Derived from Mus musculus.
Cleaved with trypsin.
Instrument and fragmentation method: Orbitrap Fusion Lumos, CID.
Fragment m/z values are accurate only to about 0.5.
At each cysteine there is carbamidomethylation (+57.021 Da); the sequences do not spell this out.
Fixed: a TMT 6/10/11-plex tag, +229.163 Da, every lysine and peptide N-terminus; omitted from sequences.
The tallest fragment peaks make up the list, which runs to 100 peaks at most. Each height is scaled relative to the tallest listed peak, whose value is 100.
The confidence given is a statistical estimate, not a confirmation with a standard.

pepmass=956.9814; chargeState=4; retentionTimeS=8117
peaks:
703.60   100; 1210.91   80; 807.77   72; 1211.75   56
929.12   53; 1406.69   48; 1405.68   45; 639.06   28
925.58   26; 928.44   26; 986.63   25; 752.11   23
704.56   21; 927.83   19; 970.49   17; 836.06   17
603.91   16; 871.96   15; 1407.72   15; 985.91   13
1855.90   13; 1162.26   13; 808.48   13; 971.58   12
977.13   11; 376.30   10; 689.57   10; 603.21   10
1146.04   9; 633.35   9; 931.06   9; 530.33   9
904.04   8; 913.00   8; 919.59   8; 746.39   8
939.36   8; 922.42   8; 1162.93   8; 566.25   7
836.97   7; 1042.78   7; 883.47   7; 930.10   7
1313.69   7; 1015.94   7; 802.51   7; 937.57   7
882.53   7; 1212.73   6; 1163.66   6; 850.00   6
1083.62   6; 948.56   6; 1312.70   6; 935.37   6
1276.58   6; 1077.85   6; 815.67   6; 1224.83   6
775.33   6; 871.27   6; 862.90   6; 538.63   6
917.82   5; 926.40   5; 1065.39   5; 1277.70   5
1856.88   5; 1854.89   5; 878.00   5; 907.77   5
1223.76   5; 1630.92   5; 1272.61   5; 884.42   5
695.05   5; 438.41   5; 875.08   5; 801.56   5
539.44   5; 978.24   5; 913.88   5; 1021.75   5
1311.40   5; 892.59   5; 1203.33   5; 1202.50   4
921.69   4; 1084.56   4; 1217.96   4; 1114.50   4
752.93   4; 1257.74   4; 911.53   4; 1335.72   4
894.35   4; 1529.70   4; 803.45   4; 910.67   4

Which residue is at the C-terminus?
Arginine, symbol R.

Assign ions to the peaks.
603.21: b6(2+); 633.35: y5; 639.06: b7(2+); 703.60: b8(2+); 746.39: y6; 752.11: b9(2+); 807.77: y22(3+); 836.06: b11(2+); 883.47: y7; 884.42: y7 13C; 928.44: y16(2+); 970.49: y8; 971.58: y8 13C; 985.91: b14(2+); 1042.78: y18(2+); 1083.62: y9; 1084.56: y9 13C; 1162.26: y21(2+); 1210.91: y22(2+); 1276.58: b7; 1277.70: b7 13C; 1312.70: y11; 1405.68: b8; 1406.69: b8 13C; 1854.89: y16

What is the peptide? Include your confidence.
KCEAEEAEPPAATQPQTSETQISHLLESER - confident

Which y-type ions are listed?
y5, y6, y7, y8, y9, y11, y16, y18, y21 and y22.